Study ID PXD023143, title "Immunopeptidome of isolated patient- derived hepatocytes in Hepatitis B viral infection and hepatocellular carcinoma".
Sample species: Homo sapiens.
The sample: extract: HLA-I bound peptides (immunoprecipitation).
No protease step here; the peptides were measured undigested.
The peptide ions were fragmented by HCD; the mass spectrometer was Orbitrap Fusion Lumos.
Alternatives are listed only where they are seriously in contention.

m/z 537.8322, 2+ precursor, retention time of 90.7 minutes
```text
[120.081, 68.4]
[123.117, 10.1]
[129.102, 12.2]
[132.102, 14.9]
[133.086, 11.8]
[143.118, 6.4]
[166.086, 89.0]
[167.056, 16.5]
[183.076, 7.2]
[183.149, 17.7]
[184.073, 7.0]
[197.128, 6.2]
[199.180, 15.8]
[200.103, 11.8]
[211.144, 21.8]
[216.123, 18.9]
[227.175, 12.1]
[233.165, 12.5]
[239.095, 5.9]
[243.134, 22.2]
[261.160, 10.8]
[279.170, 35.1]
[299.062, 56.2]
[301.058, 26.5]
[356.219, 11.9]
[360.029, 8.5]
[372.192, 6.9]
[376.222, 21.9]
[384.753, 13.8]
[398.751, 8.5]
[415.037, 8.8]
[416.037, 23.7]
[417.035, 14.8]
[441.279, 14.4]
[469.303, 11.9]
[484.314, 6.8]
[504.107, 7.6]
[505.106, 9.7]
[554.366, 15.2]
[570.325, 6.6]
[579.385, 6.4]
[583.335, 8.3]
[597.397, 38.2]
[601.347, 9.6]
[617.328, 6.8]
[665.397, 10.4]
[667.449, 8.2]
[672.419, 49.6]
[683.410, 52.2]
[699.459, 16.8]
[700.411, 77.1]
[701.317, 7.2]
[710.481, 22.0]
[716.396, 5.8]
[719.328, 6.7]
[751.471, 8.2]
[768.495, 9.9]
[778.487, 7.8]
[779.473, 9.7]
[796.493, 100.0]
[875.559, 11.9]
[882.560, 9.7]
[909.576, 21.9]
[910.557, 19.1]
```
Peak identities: 796.49: b7, 166.09: y1, 120.08: immonium F, 683.41: b6, 279.17: y2, 909.58: b8, 554.37: b5, 441.28: b4, 469.30: int(LLEL), 875.56: y7, 356.22: int(LLE), 200.10: b2, 261.16: y2-18, 665.40: b6-18, 768.50: a7, 779.47: b7-17, 398.75: b7^2, 778.49: b7-18, 183.08: b2-17, 484.31: int(KLLE)
Possible sequences:
#1 AQKLLELLF (prob. 0.99)
Modified residues: none
Chemical formula: C52H87N11O13
Precursor mass error: +1.3 ppm
Share of listed intensity explained: 42%
Bond coverage: 6 of 8
Source protein: Transmembrane protein 53 (TMEM53, Q6P2H8)
Protein's organism: Homo sapiens
Precursor neutral mass: 1073.650 Da
Residues whose order the peaks leave open: A1-Q2, K3-L4
Another precursor seems to contribute: RLFPSVPLF (2+, m/z 538.32): 376.22: y3, 601.35: b5, 700.41: b6, 910.56: b8